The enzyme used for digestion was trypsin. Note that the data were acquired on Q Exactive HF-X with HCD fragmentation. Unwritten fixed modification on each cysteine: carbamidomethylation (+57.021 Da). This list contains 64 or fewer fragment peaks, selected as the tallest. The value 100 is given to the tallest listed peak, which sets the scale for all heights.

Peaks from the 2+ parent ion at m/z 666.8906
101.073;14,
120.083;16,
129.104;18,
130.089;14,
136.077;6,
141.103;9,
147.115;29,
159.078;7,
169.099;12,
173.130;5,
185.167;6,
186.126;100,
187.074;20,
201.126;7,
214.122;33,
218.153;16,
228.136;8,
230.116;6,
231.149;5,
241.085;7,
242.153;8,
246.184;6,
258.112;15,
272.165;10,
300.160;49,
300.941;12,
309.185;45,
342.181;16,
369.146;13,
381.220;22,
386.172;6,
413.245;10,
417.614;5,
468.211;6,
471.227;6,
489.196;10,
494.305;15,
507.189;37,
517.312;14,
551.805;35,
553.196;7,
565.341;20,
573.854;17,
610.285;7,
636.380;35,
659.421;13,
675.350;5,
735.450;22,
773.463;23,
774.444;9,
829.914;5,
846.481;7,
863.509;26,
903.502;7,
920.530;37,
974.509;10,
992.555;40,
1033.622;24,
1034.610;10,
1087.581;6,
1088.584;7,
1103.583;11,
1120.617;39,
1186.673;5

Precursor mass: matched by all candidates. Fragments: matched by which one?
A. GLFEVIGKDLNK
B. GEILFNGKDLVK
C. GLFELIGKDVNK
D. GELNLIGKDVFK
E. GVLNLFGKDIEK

The peptide is GEILFNGKDLVK (B). The number of matched b and y ions is 1 for A, 13 for B, 2 for C, 8 for D and 1 for E.

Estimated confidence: 99%
Peak identities: y1 at 147.115, y2 at 246.184, y6 at 659.421, y7 at 773.463, y8 at 920.530, y9 at 1033.622, y9^2+ at 517.312, y10^2+ at 573.854, b2 at 187.074, b3 at 300.160, b4 at 413.245, b9 at 974.509, b10 at 1087.581, b11 at 1186.673, y1-18 at 129.104, y1-17 at 130.089, y8-17 at 903.502, y10-17^2+ at 565.341, a2 at 159.078, a3 at 272.165, imm F at 120.083, b10 M+1 at 1088.584
Probably co-isolated: NVQEQVAALYAK (2+), giving b2 at 214.122, y2 at 218.153, b3 at 342.181, y3 at 381.220, b4 at 471.227, y4 at 494.305, y6 at 636.380, y7 at 735.450, y8 at 863.509, y9 at 992.555, y10 at 1120.617